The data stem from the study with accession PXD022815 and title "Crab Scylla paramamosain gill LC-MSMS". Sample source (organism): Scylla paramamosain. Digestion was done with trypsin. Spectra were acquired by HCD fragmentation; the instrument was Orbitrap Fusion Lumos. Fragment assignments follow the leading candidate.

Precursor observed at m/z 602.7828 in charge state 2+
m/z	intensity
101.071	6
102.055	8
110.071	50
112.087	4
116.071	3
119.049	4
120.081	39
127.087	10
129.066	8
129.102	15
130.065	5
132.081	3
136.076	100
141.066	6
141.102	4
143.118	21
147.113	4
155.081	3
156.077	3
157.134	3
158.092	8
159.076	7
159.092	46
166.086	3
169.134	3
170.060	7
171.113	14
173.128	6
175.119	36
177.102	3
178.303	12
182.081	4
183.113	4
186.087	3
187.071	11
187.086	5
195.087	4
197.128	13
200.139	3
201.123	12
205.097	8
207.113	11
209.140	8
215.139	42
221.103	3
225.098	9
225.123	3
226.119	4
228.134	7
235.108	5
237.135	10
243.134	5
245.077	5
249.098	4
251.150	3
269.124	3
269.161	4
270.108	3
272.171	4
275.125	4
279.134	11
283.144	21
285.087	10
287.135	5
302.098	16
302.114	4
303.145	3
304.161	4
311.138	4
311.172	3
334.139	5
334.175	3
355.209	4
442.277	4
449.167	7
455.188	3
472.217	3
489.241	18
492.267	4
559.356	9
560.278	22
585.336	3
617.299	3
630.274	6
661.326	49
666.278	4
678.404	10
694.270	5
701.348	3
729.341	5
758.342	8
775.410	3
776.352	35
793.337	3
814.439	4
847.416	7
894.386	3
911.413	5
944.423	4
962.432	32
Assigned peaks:
y6	661.326
imm(W)	159.092
a2	215.139
y1	175.119
y7	776.352
y8	962.432
y5	560.278
y4	489.241
y1-NH3	158.092
a1	102.055
y7-H2O	758.342
imm(Q)	101.071
b2	243.134
y2-NH3	287.135
y8-H2O	944.423
imm(R-NH3)	112.087
y2	304.161
y4-NH3	472.217
b2-H2O	225.123
ID: EIWDTAGQER (prob. 0.99)
Mods: none | Calculated monoisotopic mass: 1203.5520 Da | Precursor error: -0.8 ppm | Share of listed intensity explained: 33% | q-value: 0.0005 | Neutral mass: 1203.551 Da